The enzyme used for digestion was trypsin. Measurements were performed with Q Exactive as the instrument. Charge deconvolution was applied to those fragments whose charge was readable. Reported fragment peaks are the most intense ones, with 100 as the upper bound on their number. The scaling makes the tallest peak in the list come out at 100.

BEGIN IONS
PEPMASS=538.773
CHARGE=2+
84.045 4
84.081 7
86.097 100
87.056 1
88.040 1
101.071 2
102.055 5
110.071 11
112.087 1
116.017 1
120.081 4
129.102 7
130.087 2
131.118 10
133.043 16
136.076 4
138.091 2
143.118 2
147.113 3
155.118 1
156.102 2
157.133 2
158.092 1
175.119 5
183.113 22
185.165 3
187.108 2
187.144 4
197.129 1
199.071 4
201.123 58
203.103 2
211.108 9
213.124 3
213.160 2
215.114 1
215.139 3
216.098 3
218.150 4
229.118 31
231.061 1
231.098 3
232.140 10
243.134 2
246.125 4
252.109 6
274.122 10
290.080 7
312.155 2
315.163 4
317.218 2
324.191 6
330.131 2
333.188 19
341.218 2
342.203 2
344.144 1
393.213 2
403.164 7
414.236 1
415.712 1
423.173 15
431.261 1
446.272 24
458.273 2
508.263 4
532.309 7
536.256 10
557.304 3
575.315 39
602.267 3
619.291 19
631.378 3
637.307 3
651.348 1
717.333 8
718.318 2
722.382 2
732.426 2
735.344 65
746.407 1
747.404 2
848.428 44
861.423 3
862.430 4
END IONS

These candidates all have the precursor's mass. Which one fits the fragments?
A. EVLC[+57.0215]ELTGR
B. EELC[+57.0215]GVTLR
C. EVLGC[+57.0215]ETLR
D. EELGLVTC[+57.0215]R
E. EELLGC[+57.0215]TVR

Candidate A. Per candidate, the matched b and y ions number 9 for A, 1 for B, 5 for C, 1 for D and 1 for E.

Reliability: 99%
Marked peaks:
84.045	imm. E-H2O
86.097	imm. L/I
102.055	a1+
112.087	imm. R-NH3
133.043	imm. C(cam)
158.092	y1-NH3+
175.119	y1+
185.165	int(VL-CO)
187.144	int(LT-CO)
197.129	int(LT-H2O)
201.123	a2+
211.108	b2-H2O+
213.160	int(VL)
215.114	y2-NH3+
215.139	int(LT)
229.118	b2+
232.140	y2+
243.134	int(EL)
246.125	int(LC[+57.0215]-CO)
274.122	int(LC[+57.0215])
290.080	int(C[+57.0215]E)
324.191	b3-H2O+
333.188	y3+
342.203	b3+
403.164	int(LC[+57.0215]E)
415.712	y7-H2O++
446.272	y4+
557.304	y5-H2O+
575.315	y5+
717.333	y6-H2O+
718.318	y6-NH3+
735.344	y6+
848.428	y7+